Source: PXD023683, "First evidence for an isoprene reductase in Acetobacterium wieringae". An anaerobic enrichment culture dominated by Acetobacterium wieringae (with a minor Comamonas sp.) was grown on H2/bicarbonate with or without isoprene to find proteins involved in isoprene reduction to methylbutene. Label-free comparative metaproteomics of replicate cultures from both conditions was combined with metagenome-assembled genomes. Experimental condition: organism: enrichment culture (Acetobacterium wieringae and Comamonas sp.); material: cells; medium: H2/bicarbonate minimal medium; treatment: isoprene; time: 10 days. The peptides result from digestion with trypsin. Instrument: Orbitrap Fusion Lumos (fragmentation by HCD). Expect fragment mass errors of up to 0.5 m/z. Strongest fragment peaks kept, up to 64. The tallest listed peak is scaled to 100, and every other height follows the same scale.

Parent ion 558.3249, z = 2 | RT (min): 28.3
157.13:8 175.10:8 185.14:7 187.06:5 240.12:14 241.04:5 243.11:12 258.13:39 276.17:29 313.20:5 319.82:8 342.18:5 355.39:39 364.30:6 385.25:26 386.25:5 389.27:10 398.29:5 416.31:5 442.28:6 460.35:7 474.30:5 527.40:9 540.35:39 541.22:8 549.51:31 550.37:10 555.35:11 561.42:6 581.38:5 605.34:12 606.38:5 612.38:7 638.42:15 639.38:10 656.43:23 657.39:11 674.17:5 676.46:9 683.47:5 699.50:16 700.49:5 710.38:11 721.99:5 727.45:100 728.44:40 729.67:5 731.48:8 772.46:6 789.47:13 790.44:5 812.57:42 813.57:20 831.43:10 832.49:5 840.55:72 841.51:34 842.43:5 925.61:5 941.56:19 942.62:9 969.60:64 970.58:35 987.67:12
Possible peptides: {"RIDGITAIEK": "confident, 99%"}
Mods: none | Elemental formula: C48H86N14O16 | Calculated monoisotopic mass: 1114.6346 Da | Precursor error: +0.6 ppm | Share of listed intensity explained: 58% | Bond coverage: 6 of 9
Interpreted peaks:
- b7+, 727.45
- b8+, 840.55
- b9+, 969.60
- b7+ 13C, 728.44
- y2-H2O+, 258.13
- b9+ 13C, 970.58
- b8+ 13C, 841.51
- parent-H2O++, 549.51
- y2+, 276.17
- b3+, 385.25
- b6+, 656.43
- y9-H2O+ or a9+, 941.56
- b6-H2O+, 638.42
- b5+, 555.35
- b7-NH3+, 710.38
- y3+, 389.27
- a5+, 527.40
- y7+, 731.48
- y4+, 460.35
- y5+, 561.42
- b3+ 13C, 386.25